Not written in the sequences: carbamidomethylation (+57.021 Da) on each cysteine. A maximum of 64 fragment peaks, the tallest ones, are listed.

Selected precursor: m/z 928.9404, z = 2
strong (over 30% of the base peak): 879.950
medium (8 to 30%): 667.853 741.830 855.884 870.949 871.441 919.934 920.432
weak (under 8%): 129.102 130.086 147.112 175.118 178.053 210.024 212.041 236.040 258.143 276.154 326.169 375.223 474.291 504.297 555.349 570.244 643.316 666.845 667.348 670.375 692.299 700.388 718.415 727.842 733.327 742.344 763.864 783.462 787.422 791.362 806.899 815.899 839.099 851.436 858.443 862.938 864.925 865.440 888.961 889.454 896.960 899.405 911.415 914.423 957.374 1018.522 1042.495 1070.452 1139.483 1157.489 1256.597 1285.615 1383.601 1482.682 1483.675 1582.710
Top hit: SSRRSSS(ph)ELSPEVVEK
Assignment confidence: very low, 35%
Alternative assignments: SSRRSS(ph)SELSPEVVEK (very low, 30%); SSRRS(ph)SSELSPEVVEK (very low, 20%); SS(ph)RRSSSELSPEVVEK (very low, 10%)
Positional isomers that this scan does not fully resolve.
From protein: Serine/arginine repetitive matrix protein 2 (Srrm2, Q8BTI8)
Residues: 1334-1349
Species: Mus musculus
Precursor neutral mass: 1855.866 Da
Annotated peaks, assuming the first:
y1-H2O: 129.10
y1-NH3: 130.09
y1: 147.11
y2-H2O: 258.14
y2: 276.15
internal PEV: 326.17
y3: 375.22
y4: 474.29
b10-H2O++: 570.24
b6-H2O: 643.32
b12++: 692.30
y6: 700.39
b13-NH3++: 733.33
b13++: 741.83
b13++ isotope: 742.34
y13++: 763.86
y7: 787.42
b14++: 791.36
b15-H3PO4++: 806.90
b15++: 855.88
p-H3PO4++: 879.95
p-H2O++: 919.93
p-NH3++: 920.43
b8: 957.37
b9: 1070.45
b10-H2O: 1139.48
b10: 1157.49
b12-H3PO4: 1285.62
b12: 1383.60
b13: 1482.68
b13 isotope: 1483.68

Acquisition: This sample is of Mus musculus origin. Sample details: strain: E14TG2a embryonic stem cells; material: nuclear extract; genotype: 3xHA-E2F6 expressing; treatment: anti-HA immunoprecipitation. Mass spectrometer: Q Exactive Plus.